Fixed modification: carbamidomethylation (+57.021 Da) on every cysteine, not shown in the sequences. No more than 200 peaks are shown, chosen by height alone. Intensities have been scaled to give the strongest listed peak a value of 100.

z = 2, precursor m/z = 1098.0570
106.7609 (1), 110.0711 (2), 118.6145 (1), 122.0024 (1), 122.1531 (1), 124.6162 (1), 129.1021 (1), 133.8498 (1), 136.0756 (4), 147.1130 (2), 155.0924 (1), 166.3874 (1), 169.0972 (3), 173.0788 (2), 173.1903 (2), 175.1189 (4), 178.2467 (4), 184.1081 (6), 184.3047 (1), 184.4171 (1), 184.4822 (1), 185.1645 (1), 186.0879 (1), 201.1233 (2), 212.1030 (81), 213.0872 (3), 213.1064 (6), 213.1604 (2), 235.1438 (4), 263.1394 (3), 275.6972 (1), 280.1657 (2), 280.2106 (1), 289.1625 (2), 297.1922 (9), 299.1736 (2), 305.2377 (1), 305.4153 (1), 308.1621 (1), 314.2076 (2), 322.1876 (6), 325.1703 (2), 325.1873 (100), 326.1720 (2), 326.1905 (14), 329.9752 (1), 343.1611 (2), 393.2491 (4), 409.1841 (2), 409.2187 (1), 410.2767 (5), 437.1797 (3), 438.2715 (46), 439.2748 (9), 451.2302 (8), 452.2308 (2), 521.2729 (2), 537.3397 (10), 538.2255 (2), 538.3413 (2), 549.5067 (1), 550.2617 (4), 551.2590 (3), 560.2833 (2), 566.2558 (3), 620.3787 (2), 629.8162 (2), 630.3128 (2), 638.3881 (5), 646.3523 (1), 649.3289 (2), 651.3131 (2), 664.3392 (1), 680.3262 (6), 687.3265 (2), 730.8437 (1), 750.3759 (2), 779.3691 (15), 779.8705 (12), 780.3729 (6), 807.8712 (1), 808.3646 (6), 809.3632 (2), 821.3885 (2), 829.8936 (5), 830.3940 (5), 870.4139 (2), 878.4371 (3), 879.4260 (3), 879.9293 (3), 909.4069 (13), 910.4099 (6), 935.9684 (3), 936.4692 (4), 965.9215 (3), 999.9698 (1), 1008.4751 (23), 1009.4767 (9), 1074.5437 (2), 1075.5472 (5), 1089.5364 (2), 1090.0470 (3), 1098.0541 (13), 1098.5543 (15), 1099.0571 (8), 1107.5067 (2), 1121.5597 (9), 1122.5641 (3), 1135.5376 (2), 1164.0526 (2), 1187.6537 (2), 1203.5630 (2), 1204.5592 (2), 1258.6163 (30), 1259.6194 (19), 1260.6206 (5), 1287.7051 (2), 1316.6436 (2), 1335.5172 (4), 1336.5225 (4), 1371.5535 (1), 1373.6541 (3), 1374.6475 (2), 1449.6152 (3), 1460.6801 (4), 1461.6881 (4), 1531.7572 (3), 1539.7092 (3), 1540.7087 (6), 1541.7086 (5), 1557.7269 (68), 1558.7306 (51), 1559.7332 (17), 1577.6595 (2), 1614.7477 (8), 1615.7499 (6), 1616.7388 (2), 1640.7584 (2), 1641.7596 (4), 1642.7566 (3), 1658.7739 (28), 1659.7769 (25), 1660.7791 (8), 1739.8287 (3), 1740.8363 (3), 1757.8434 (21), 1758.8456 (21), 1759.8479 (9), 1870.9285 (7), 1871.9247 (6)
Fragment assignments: 175.12 -> y1, 322.19 -> y2, 451.23 -> y3, 566.26 -> y4, 808.36 -> y6, 909.41 -> y7, 1008.48 -> y8, 1121.56 -> y9, 1258.62 -> y10, 629.82 -> y10++, 1373.65 -> y11, 687.33 -> y11++, 1460.68 -> y12, 730.84 -> y12++, 1557.73 -> y13, 779.37 -> y13++, 1658.77 -> y14, 829.89 -> y14++, 1757.84 -> y15, 879.43 -> y15++, 1870.93 -> y16, 935.97 -> y16++, 212.10 -> b2, 325.19 -> b3, 438.27 -> b4, 537.34 -> b5, 638.39 -> b6, 1187.65 -> b11, 1539.71 -> y13-H2O, 1540.71 -> y13-NH3, 1640.76 -> y14-H2O, 1641.76 -> y14-NH3, 1739.83 -> y15-H2O, 870.41 -> y15-H2O++, 308.16 -> b3-NH3, 620.38 -> b6-H2O, 184.11 -> a2, 297.19 -> a3, 410.28 -> a4, 1089.54 -> precursor-NH3++, 1098.05 -> precursor++, 185.16 -> int. IV-CO, 201.12 -> int. VT, 213.16 -> int. IV, 314.21 -> int. IVT, 437.18 -> int. PSDH, 550.26 -> int. PSDHI, 649.33 -> int. PSDHIV, 110.07 -> imm. H, 213.11 -> b2 M+1, 326.19 -> b3 M+1, 439.27 -> b4 M+1, 452.23 -> y3 M+1, 538.34 -> b5 M+1, 630.31 -> y10++ M+1, 779.87 -> y13++ M+1, 780.37 -> y13++ M+2, 809.36 -> y6 M+1, 830.39 -> y14++ M+1, 879.93 -> y15++ M+1, 910.41 -> y7 M+1, 936.47 -> y16++ M+1, 1009.48 -> y8 M+1, 1090.05 -> precursor-NH3++ M+1, 1098.55 -> precursor++ M+1, 1099.06 -> precursor++ M+2, 1122.56 -> y9 M+1, 1259.62 -> y10 M+1, 1260.62 -> y10 M+2, 1374.65 -> y11 M+1, 1461.69 -> y12 M+1, 1541.71 -> y13-NH3 M+1, 1558.73 -> y13 M+1, 1559.73 -> y13 M+2, 1642.76 -> y14-NH3 M+1, 1659.78 -> y14 M+1, 1660.78 -> y14 M+2, 1740.84 -> y15-H2O M+1, 1758.85 -> y15 M+1, 1759.85 -> y15 M+2, 1871.92 -> y16 M+1
Ranking:
* (+26.02)-ANIIVTPSDHIVTNQDEFR (85%)
Theoretical neutral mass: 2194.1018 Da; Error: -1.1 ppm; Bonds covered: 16 of 18; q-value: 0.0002; Observed mass: 2194.099 Da

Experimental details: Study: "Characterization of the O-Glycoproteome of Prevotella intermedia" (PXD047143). Biological source: Prevotella intermedia ATCC 25611 = DSM 20706. Conditions of this sample: strain: ATCC 25611. Digestion of the proteins employed trypsin. Setup: Orbitrap Fusion Lumos, HCD.